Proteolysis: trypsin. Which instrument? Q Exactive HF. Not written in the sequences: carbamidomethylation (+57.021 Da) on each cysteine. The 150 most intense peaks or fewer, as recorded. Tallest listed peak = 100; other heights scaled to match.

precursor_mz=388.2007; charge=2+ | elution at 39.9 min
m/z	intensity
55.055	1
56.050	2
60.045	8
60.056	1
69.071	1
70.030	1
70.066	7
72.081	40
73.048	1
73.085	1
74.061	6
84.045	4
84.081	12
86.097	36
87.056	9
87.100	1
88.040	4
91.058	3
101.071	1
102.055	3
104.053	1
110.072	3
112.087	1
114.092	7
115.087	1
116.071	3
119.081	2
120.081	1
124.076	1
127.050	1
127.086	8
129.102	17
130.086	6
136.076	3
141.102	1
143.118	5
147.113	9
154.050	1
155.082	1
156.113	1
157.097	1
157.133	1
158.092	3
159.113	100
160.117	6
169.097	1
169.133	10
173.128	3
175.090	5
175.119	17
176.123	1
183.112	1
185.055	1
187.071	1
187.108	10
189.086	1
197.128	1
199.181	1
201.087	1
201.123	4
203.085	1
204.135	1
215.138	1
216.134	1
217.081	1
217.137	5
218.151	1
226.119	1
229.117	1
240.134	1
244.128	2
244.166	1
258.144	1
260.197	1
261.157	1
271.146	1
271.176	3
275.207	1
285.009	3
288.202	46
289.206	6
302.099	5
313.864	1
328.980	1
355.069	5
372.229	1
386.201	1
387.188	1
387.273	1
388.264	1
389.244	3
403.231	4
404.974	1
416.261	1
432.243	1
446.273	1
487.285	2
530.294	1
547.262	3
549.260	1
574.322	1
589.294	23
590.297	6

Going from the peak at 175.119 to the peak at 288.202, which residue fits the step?
Gap 113.083: leucine or isoleucine (L/I), residue mass 113.084.

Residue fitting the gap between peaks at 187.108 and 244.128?
Difference 57.020, in line with glycine (G) (residue mass 57.021).

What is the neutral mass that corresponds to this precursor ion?
774.387 Da = 2 × (m/z − 1.00728).

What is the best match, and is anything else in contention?
SVGEDIR (0.95)

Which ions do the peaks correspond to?
60.05 (a1+), 72.08 (immonium V), 73.09 (immonium V isotope), 84.05 (immonium E-H2O), 86.10 (immonium L/I), 87.10 (immonium L/I isotope), 88.04 (immonium D), 102.06 (immonium E), 112.09 (immonium R-NH3), 129.10 (int. VG-CO), 157.10 (int. VG), 158.09 (y1-NH3+), 159.11 (a2+), 160.12 (a2+ isotope), 169.10 (b2-H2O+), 175.12 (y1+), 176.12 (y1+ isotope), 187.07 (int. GE), 187.11 (b2+), 201.12 (int. DI-CO), 216.13 (a3+), 226.12 (b3-H2O+), 229.12 (int. DI), 244.13 (b3+), 271.18 (y2-NH3+), 288.20 (y2+), 289.21 (y2+ isotope), 302.10 (int. GED), 386.20 (y3-NH3+), 403.23 (y3+), 589.29 (y5+), 590.30 (y5+ isotope)

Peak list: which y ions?
y1, y2, y3 and y5.